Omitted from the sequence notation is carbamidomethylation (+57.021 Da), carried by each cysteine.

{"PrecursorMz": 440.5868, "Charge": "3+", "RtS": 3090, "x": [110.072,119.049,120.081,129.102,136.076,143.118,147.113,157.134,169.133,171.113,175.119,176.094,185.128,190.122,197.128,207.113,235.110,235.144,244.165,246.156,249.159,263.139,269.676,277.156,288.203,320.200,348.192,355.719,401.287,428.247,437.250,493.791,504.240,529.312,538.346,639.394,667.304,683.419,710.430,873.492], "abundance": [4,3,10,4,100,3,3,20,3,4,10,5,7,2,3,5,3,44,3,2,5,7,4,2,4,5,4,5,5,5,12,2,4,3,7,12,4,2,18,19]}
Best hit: YVALYATHLIR
Certainty: high, 99%
Other possibilities: none in contention
Formula: C63H98N16O15; From protein: Intraflagellar transport protein 172 homolog (Ift172, Q6VH22)
Assignments:
  110.072 immonium H
  136.076 immonium Y
  143.118 int(VA-CO)
  157.134 int(AL-CO)
  171.113 int(VA)
  175.119 y1+
  185.128 int(AL)
  235.144 a2+
  249.159 int(LY-CO)
  263.139 b2+
  269.676 y4++
  277.156 int(LY)
  288.203 y2+
  320.200 y5++
  348.192 int(ALY)
  355.719 y6++
  401.287 y3+
  428.247 y7-H2O++
  437.250 y7++
  493.791 y8++
  529.312 y9++
  538.346 y4+
  639.394 y5+
  710.430 y6+
  873.492 y7+

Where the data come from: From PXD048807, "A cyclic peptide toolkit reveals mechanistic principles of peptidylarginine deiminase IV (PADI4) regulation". Source species: Mus musculus. The sample: strain: E14 mouse embryonic stem cells; material: cell lysate; genotype: stable expression of human PADI4; extract: cyclic peptide pull-down. Proteolytic enzyme: trypsin. Instrument and fragmentation method: Q Exactive, HCD.